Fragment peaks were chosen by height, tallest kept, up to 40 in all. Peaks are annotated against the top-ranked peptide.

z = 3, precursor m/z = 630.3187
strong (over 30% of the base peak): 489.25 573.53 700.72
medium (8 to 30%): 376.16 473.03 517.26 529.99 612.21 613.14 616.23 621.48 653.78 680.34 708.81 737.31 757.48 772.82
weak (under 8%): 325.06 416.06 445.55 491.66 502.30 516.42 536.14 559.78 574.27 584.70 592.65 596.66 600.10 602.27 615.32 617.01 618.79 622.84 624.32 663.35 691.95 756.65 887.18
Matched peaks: 376.16 y_1, 489.25 y_2, 602.27 y_3, 559.78 y_7^2, 680.34 y_10^2, 708.81 y_11^2, 737.31 y_12^2, 772.82 y_13^2, 416.06 b_4, 473.03 b_5, 529.99 b_6, 700.72 b_14^2, 757.48 b_15^2
Likeliest peptide: [Acetyl]-AAC[Carbamidomethyl]AGGPGSWSENILK[TMT6plex]
Conf.: 99%
Elemental formula: C79[13C]4H130N21[15N]O26S
Bonds covered: 8 of 15
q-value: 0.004
Protein match: Protein FAM151B (Fam151b, D3YUE4)
Location: 2-17
Observed mass: 1887.934 Da
Residues whose order the peaks leave open: A1-C3, P7-S9, W10-N13

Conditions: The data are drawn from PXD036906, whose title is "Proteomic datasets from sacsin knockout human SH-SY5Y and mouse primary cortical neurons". Source organism: Mus musculus. enzyme=trypsin. Dissociation method: CID. Fragment tolerance: 0.5 m/z.